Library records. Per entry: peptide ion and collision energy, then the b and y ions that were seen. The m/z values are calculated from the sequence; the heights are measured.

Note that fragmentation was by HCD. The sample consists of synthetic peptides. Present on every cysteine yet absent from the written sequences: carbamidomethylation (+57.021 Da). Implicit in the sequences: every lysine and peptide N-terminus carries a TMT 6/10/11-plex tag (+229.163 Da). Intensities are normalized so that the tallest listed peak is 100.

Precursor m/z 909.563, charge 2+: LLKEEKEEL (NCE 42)
mz:343.254 ab:100 (b1); mz:456.338 ab:58 (b2); mz:681.898 ab:10 (y7²⁺); mz:714.973 ab:22 (b6²⁺); mz:738.440 ab:17 (y8²⁺)
mz:747.445 ab:40 (y4); mz:779.495 ab:12 (b7²⁺); mz:813.596 ab:53 (b3); mz:844.016 ab:15 (b8²⁺); mz:876.488 ab:27 (y5)
mz:942.639 ab:49 (b4); mz:1005.530 ab:31 (y6); mz:1071.681 ab:37 (b5); mz:1362.788 ab:17 (y7); mz:1475.872 ab:10 (y8)

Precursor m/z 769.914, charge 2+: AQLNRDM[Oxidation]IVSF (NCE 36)
mz:166.086 ab:22 (y1); mz:253.118 ab:29 (y2); mz:301.207 ab:32 (b1); mz:352.187 ab:2 (y3); mz:406.751 ab:14 (b5²⁺)
mz:429.266 ab:39 (b2); mz:464.264 ab:100 (b6²⁺); mz:465.271 ab:5 (y4); mz:537.782 ab:16 (b7²⁺); mz:542.350 ab:31 (b3)
mz:594.324 ab:9 (b8²⁺); mz:643.858 ab:10 (b9²⁺); mz:656.393 ab:35 (b4); mz:687.374 ab:8 (b10²⁺); mz:812.494 ab:3 (b5)
mz:927.521 ab:9 (b6)

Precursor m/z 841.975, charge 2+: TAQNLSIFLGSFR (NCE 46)
mz:175.119 ab:100 (y1); mz:322.187 ab:12 (y2); mz:331.218 ab:62 (b1); mz:402.255 ab:46 (b2); mz:409.219 ab:9 (y3)
mz:466.241 ab:16 (y4); mz:530.314 ab:49 (b3); mz:579.325 ab:9 (y5); mz:644.357 ab:77 (b4); mz:726.393 ab:16 (y6)
mz:757.441 ab:36 (b5); mz:839.477 ab:10 (y7); mz:844.473 ab:50 (b6); mz:926.509 ab:12 (y8); mz:957.557 ab:11 (b7)
mz:1039.594 ab:5 (y9); mz:1104.625 ab:5 (b8); mz:1153.636 ab:6 (y10); mz:1352.732 ab:7 (y12)